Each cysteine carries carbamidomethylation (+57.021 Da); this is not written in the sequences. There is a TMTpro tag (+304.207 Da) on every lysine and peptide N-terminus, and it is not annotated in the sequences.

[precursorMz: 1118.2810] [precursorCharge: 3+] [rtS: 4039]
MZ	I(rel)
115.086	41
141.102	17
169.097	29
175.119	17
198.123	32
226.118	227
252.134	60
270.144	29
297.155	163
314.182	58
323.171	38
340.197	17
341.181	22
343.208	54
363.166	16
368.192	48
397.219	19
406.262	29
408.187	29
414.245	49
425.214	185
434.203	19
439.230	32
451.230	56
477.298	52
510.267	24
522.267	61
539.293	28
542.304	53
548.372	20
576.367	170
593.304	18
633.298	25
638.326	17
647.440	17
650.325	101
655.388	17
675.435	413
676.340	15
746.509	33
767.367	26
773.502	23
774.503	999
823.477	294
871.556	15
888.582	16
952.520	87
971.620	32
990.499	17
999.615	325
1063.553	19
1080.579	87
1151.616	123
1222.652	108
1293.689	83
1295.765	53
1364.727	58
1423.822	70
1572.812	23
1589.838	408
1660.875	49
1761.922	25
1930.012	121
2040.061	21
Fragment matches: 175.119 (y1), 343.208 (y3), 414.245 (y4), 542.304 (y5), 655.388 (y6), 823.477 (y8), 952.520 (y9), 1080.579 (y10), 1151.616 (y11), 1222.652 (y12), 1293.689 (y13), 1364.727 (y14), 1589.838 (y16), 1660.875 (y17), 1761.922 (y18), 1930.012 (y20), 406.262 (b1), 477.298 (b2), 576.367 (b3), 675.435 (b4), 774.503 (b5), 871.556 (b6), 999.615 (b7), 1295.765 (b10), 1423.822 (b11), 397.219 (y4-17), 1063.553 (y10-17), 1572.812 (y16-17), 2040.061 (y21-18), 548.372 (a3), 647.440 (a4), 746.509 (a5), 971.620 (a7), 141.102 (int(PA-28)), 169.097 (int(PA)), 198.123 (int(PQ-28)), 226.118 (int(PQ)), 252.134 (int(PAT-18)), 270.144 (int(PAT)), 297.155 (int(PQA)), 323.171 (int(PQP)), 341.181 (int(PATA)), 368.192 (int(AQPA)), 425.214 (int(QPQA)), 439.230 (int(PQAAA)), 451.230 (int(PQPQ)), 510.267 (int(PQAAAA)), 522.267 (int(PQPQA)), 593.304 (int(PQAQPA)), 650.325 (int(PQPQAQ))
Proposed sequence: TAVVVPQPQAQPATAPQAAAAQEPAIQAPAR [almost certain]
Elemental formula: C141[13C]7H243N41[15N]2O45 | Error: -0.4 ppm | From protein: AP2-associated protein kinase 1 (Aak1, A0A8I6A6D5) | Residues: 569-599 | Taxon: Rattus norvegicus | Observed mass: 3351.821 Da | Residues the ladder does not order: P8-A10, P12-A13, P16-Q17, P24-A25, P29-A30

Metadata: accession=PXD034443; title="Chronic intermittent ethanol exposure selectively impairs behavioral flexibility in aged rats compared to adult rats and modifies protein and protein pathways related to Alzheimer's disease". organism=Rattus norvegicus. enzyme=trypsin. These spectra were measured on Q Exactive HF.